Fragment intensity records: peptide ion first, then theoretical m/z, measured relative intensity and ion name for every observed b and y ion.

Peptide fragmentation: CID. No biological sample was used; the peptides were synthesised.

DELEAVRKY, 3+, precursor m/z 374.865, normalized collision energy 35
636.383  2% [y5],
565.346  4% [y4],
504.280  3% [y8^2],
471.256  2% [b8^2],
466.277  3% [y3],
439.758  100% [y7^2],
383.216  13% [y6^2],
358.161  4% [b3],
318.695  8% [y5^2],
310.176  1% [y2],
245.077  16% [b2],
182.081  8% [y1]

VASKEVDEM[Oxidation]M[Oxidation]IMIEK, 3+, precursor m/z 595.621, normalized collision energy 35
1005.456  2% [b9],
927.435  2% [y7],
858.420  5% [b8],
843.393  33% [y14^2],
819.875  6% [b14^2],
807.875  100% [y13^2],
780.399  10% [y6],
764.359  5% [y12^2],
755.354  7% [b13^2],
729.378  7% [b7],
700.311  4% [y11^2],
698.811  9% [b12^2],
635.790  3% [y10^2],
633.364  15% [y5],
614.351  6% [b6],
586.256  43% [y9^2],
576.749  8% [b10^2],
528.742  14% [y8^2],
520.280  15% [y4],
515.282  4% [b5],
503.232  8% [b9^2],
464.221  13% [y7^2],
429.714  1% [b8^2],
390.703  4% [y6^2],
389.239  7% [y3],
386.240  1% [b4],
317.186  1% [y5^2],
276.155  6% [y2],
258.145  4% [b3],
171.113  1% [b2]

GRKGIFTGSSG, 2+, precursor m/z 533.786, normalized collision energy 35
904.500  29% [b9],
853.441  5% [y9],
817.468  34% [b8],
760.446  28% [b7],
725.346  5% [y8],
659.399  83% [b6],
555.241  24% [y6],
512.330  100% [b5],
505.275  19% [y10^2],
496.270  69% [b10^2],
452.754  76% [b9^2],
427.224  9% [y9^2],
409.238  10% [b8^2],
408.173  34% [y5],
399.246  19% [b4],
342.225  21% [b3],
307.125  3% [y4],
250.103  7% [y3],
214.130  21% [b2],
163.071  9% [y2]

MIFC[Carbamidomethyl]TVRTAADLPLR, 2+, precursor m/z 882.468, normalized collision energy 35
1589.818  2% [b14],
1379.681  5% [b12],
1266.597  100% [b11],
908.448  1% [b7],
856.489  3% [y8],
755.441  2% [y7],
752.347  2% [b6],
613.367  1% [y5],
498.340  91% [y4],
428.748  3% [y8^2],
385.256  4% [y3]

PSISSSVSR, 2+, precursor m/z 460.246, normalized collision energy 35
822.432  30% [y8],
745.373  1% [b8],
735.400  69% [y7],
658.341  4% [b7],
622.315  100% [y6],
559.272  13% [b6],
535.283  37% [y5],
472.240  4% [b5],
448.251  60% [y4],
411.719  7% [y8^2],
385.208  15% [b4],
368.203  6% [y7^2],
361.219  7% [y3],
311.661  1% [y6^2],
298.176  11% [b3],
262.151  7% [y2],
185.092  27% [b2],
175.119  5% [y1]